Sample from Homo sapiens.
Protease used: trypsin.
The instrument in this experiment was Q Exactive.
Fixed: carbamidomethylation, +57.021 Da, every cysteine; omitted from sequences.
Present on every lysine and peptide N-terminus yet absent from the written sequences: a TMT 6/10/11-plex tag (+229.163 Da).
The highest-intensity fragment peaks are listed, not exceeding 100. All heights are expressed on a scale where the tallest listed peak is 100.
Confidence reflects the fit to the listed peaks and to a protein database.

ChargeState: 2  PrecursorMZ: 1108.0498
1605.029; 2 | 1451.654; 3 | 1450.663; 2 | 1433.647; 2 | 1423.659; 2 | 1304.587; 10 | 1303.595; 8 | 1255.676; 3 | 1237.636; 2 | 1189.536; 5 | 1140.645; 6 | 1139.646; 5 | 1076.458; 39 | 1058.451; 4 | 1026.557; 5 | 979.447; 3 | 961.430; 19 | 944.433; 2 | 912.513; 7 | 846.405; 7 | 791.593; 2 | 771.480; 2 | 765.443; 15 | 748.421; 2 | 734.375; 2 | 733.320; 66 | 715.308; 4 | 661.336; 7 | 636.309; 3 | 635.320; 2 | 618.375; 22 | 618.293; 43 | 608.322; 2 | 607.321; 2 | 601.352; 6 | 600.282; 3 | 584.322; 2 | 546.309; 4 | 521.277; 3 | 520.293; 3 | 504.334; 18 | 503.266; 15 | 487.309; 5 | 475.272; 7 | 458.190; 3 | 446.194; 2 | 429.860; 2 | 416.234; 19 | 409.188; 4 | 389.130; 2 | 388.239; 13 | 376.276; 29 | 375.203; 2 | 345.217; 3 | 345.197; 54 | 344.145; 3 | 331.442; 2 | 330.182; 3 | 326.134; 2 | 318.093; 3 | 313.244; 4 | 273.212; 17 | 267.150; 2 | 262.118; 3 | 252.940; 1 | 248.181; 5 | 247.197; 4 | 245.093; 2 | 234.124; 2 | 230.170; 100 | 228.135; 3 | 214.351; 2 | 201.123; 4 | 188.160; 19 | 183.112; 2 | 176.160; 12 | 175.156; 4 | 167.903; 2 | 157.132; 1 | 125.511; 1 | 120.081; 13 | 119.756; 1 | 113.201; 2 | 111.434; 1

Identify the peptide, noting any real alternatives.
DASDDLDDLNFFNQK, probability 0.99

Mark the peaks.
{"tag ion": 230.170, "b5": 733.320, "b1": 345.197, "b4": 618.293, "b8": 1076.458, "y1": 376.276, "y3": 618.375, "b7": 961.430, "b2": 416.234, "y2": 504.334, "b3": 503.266, "y4": 765.443, "Imm-F": 120.081, "a2": 388.239, "b10 M+1": 1304.587, "b10": 1303.595, "a3": 475.272, "b6": 846.405, "y5": 912.513, "y7 M+1": 1140.645, "y3-NH3": 601.352, "b9": 1189.536, "y2-NH3": 487.309, "y7": 1139.646, "y6": 1026.557, "b8-H2O": 1058.451, "b5-H2O": 715.308, "NFF internal": 409.188, "b4-H2O": 600.282, "LN internal": 228.135, "NF internal": 262.118, "SDD internal": 318.093, "DDLN internal": 458.190, "DDL internal": 344.145, "ASDD internal": 389.130, "y8-NH3": 1237.636, "b11": 1450.663, "y4-NH3": 748.421, "LNF internal": 375.203, "NF-CO internal": 234.124}